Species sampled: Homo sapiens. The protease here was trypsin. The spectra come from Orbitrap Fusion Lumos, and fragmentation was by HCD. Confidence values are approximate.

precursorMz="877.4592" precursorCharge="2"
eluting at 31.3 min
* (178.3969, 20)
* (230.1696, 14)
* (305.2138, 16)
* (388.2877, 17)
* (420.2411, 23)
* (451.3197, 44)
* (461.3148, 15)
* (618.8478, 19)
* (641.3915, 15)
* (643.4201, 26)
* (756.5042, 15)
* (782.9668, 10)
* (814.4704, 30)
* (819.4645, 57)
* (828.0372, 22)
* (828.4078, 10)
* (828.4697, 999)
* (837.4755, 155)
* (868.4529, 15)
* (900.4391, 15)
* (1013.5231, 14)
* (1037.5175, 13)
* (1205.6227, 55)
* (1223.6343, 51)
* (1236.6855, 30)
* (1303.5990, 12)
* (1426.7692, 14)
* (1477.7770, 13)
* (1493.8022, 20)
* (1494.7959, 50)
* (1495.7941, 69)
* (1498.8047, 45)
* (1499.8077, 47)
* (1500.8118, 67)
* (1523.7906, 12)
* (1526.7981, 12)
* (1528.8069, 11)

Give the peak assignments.
828.4697	p-H3PO4(2+)
1205.6227	b8-H3PO4
451.3197	y1
643.4201	b3-H3PO4
305.2138	intact tag
756.5042	b4-H3PO4
900.4391	y5
868.4529	p-H2O(2+)
461.3148	b1
1013.5231	y6
1303.5990	b8

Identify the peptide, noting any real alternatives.
(tmtpro)-RIS(ph)IC(cam)SSDK(tmtpro), secure, 99%